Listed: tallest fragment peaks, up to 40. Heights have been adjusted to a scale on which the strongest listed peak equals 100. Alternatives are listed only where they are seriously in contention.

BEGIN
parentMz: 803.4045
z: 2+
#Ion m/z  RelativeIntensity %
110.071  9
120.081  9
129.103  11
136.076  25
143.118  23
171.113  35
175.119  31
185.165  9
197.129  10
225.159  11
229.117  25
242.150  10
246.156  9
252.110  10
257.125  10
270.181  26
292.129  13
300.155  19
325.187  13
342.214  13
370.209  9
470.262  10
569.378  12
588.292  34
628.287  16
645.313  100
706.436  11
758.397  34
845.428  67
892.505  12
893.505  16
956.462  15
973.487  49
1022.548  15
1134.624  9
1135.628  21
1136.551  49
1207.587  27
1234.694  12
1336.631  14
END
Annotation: imm Y (136.08) | a2 (143.12) | b2 (171.11) | y1 (175.12) | internal VE (229.12) | y2 (246.16) | b3 (270.18) | internal YQ (292.13) | internal VEA (300.16) | b5 (470.26) | y5 (588.29) | y6-NH3 (628.29) | y6 (645.31) | y7 (758.40) | y8 (845.43) | y9-NH3 (956.46) | y9 (973.49) | y10 (1136.55) | y11 (1207.59) | y12 (1336.63)
Putative peptide: GLVEAYQSIGPNMAR
P(correct): 99%
Alternatives: none found
Modified residues: none | Formula: C69H112N20O22S | Monoisotopic mass: 1604.7981 Da | Error: -2.3 ppm | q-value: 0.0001 | Protein's organism: Neurospora crassa

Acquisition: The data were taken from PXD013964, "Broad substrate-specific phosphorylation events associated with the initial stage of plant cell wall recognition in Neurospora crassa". This one is from Neurospora crassa. Enzymatic digestion was performed using trypsin. Data acquired on Q Exactive.